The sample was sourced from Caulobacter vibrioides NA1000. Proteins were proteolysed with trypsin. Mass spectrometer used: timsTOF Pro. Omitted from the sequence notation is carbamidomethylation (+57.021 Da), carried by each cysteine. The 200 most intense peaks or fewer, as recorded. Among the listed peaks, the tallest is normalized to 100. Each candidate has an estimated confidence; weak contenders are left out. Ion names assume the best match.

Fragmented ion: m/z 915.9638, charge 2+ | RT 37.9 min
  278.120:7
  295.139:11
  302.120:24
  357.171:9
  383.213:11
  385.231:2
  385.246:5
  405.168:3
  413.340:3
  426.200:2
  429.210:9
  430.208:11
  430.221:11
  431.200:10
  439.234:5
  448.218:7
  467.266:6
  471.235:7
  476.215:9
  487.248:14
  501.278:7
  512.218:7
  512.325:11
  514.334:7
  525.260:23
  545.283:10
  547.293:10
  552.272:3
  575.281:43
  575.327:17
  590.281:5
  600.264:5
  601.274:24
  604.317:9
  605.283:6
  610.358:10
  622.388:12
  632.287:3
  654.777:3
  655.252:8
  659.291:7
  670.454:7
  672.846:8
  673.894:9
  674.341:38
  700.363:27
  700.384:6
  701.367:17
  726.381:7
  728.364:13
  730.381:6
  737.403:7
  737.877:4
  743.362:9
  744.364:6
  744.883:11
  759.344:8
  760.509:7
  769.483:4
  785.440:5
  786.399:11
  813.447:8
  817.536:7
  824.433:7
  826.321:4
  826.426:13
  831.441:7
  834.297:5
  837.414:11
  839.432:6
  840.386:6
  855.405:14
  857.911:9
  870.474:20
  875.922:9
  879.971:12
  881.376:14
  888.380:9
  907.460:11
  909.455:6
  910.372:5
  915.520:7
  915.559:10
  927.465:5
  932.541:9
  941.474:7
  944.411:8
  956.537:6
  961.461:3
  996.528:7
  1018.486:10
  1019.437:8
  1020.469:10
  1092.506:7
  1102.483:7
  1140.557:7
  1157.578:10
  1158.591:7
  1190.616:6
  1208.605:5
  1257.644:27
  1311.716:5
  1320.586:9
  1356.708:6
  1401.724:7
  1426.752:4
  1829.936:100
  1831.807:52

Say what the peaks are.
y5: 487.248
y7 +VN: 700.363
y8 +I: 813.447
y9 +G: 870.474
y12 +DTA: 1157.578
y15 +AVV: 1426.752
b5: 476.215
b6 +V: 575.281
b7 +V: 674.341
b10 +DTA: 961.461
b11 +G: 1018.486
y12-NH3: 1140.557
a5: 448.218
precursor-NH3 2+: 907.460
y7 iso1: 701.367
y12 iso1: 1158.591

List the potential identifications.
FAADAVVDTAGIVNGKPGE
Posterior probability: 99%

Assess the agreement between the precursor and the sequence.
Referenced to the computed m/z of 915.9652, the error is -1.6 ppm.

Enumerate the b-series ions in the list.
b5, b6, b7, b10 and b11.

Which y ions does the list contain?
y5, y7, y8, y9, y12 and y15.